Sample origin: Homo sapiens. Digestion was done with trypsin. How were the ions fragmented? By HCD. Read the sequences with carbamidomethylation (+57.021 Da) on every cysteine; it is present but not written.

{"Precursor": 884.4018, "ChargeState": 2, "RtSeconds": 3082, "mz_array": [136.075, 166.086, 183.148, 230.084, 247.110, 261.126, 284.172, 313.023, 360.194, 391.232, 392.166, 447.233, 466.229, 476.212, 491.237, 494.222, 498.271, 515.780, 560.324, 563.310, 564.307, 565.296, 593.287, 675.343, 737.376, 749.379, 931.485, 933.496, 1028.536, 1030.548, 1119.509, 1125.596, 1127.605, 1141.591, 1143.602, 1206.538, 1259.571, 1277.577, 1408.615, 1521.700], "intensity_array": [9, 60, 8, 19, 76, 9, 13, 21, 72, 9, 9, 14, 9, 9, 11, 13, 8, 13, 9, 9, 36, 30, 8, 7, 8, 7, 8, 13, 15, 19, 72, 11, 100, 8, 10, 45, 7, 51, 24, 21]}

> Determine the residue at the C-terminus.
Lysine [K].

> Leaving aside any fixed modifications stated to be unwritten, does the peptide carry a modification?
Yes, the peptide has oxidation on M2.

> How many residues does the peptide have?
A total of 15 residues.

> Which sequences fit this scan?
VM[+15.9949]LMASPSMEDLYHK
Confidence in the match: fairly high, 90%
Could also be: none

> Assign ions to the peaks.
247.11 b2 | 360.19 b3 | 1119.51 y9 | 1277.58 y11 | 1206.54 y10 | 1408.62 y12 | 1521.70 y13 | 447.23 y3 | 284.17 y2 | 491.24 b4 | 392.17 internal-M[+15.9949]LM | 261.13 internal-M[+15.9949]L | 136.08 imm. Y | 498.27 b5-64 | 675.34 y5 | 1259.57 y11-18